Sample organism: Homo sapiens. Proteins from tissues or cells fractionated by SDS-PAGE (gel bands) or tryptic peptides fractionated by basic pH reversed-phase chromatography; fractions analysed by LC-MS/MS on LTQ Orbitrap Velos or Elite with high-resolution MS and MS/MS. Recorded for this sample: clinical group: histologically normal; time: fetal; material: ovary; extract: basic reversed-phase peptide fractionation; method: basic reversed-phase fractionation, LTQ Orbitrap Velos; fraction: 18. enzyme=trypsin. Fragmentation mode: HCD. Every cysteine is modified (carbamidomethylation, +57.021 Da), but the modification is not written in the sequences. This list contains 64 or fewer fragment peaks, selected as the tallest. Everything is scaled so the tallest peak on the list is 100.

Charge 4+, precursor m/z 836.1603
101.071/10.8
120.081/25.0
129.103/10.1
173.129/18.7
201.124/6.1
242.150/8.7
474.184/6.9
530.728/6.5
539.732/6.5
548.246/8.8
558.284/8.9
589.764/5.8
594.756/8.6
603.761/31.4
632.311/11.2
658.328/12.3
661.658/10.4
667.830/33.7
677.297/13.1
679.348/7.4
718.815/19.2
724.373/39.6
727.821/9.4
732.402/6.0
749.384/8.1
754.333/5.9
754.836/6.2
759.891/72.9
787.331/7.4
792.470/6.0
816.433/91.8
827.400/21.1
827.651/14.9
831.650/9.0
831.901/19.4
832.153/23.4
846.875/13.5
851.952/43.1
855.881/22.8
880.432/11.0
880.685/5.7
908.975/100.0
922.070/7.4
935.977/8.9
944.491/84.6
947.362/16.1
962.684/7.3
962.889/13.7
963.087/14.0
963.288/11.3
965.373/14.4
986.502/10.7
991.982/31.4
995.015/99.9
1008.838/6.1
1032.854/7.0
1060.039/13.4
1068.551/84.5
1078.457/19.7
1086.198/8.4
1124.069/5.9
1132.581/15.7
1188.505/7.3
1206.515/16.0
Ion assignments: 101.071 = Q immonium; 120.081 = F immonium; 242.150 = int. LQ; 474.184 = b8-18^2+; 530.728 = b9-18^2+; 539.732 = b9^2+; 594.756 = b10-18^2+; 603.761 = b10^2+; 632.311 = y12^2+; 667.830 = y13^2+; 677.297 = b11^2+; 718.815 = b12-18^2+; 724.373 = y14^2+; 727.821 = b12^2+; 732.402 = y8; 754.333 = b13-18^2+; 754.836 = b13-18^2+ iso1; 759.891 = y15^2+; 787.331 = b7-18; 816.433 = y16^2+; 831.650 = prec-18^4+; 831.901 = prec-17^4+; 832.153 = prec-17^4+ iso1; 846.875 = b15-18^2+; 851.952 = y17^2+; 855.881 = b15^2+; 908.975 = y18^2+; 935.977 = y19-17^2+; 944.491 = y19^2+; 947.362 = b8-18; 965.373 = b8; 986.502 = y10-17; 995.015 = y20^2+; 1008.838 = y28^3+; 1060.039 = y21-17^2+; 1068.551 = y21^2+; 1078.457 = b9; 1124.069 = y22-17^2+; 1132.581 = y11; 1188.505 = b10-18; 1206.515 = b10
Matches:
#1 EGMTKEECLQFTANALALAMERDGSSGGVIR (99%)
PTMs: only the fixed ones | Theoretical neutral mass: 3340.5850 Da | Bond coverage: 15 of 30 | Source protein: Proteasome subunit beta type-6 (PSMB6, P28072) | Species: Homo sapiens | Neutral mass: 3340.612 Da | Stretches of unproven order: E1-M3, T4-C8, E21-D23, G24-R31